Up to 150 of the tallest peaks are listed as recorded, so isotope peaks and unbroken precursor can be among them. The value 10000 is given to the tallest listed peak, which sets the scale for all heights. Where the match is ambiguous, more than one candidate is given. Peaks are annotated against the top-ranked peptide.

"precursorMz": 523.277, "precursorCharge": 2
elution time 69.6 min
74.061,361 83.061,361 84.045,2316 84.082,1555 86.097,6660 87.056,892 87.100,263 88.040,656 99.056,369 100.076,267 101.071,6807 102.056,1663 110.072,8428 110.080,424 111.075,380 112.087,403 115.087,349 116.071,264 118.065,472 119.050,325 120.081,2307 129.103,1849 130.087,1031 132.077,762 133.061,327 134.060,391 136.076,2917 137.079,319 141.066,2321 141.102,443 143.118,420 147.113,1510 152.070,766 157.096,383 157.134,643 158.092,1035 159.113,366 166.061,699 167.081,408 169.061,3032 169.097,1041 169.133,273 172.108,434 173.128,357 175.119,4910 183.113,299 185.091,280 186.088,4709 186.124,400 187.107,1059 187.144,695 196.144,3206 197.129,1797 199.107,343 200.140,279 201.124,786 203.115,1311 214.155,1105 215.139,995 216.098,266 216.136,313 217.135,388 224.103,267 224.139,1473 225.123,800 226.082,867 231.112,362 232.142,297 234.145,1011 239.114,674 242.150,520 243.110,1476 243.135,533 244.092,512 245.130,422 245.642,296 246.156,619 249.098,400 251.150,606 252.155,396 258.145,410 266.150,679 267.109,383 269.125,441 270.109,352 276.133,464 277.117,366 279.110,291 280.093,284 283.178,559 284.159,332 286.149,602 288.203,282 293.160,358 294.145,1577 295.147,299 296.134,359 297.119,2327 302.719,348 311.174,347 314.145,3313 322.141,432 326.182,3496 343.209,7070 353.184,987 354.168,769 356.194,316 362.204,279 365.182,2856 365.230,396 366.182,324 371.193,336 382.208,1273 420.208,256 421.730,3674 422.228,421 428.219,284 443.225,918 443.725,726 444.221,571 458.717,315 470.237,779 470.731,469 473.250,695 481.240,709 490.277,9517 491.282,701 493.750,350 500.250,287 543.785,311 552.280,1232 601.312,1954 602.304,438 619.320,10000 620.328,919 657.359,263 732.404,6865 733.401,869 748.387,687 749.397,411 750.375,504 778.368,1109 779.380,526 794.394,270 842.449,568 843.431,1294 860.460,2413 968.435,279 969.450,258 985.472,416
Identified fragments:
175.119	y1
246.156	y2
343.209	y3
490.277	y4
245.642	y4(2+)
619.320	y5
732.404	y6
860.460	y7
186.088	b2
314.145	b3
326.182	y3-NH3
473.250	y4-NH3
601.312	y5-H2O
842.449	y7-H2O
843.431	y7-NH3
421.730	y7-H2O(2+)
169.061	b2-NH3
296.134	b3-H2O
297.119	b3-NH3
158.092	a2
286.149	a3
141.102	PA-CO internal
169.097	PA internal
214.155	QL-CO internal
215.139	LE-CO internal
217.135	FP-CO internal
225.123	LE-H2O internal
242.150	QL internal
243.110	NQ internal
243.135	LE internal
245.130	FP internal
277.117	EF internal
353.184	QLE-H2O internal
356.194	NQL internal
371.193	QLE internal
84.045	imm E-H2O
86.097	imm L/I
87.056	imm N
101.071	imm Q
102.056	imm E
112.087	imm R-NH3
120.081	imm F
87.100	imm L/I 13C
422.228	y7-H2O(2+) 13C
491.282	y4 13C
620.328	y5 13C
733.401	y6 13C
Peptide call: ANQLEFPAR (0.99)
Modifications: none
Matched intensity: 58%
Bond coverage: 7 of 8
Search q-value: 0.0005
From protein: IST1 homolog (istr-1, G5ECX8)
Protein positions: 139-147

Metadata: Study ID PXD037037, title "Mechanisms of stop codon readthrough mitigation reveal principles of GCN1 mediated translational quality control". The study covers Caenorhabditis elegans and Homo sapiens. Proteins were proteolysed with trypsin. Fragmentation by HCD; spectra measured on Q Exactive HF.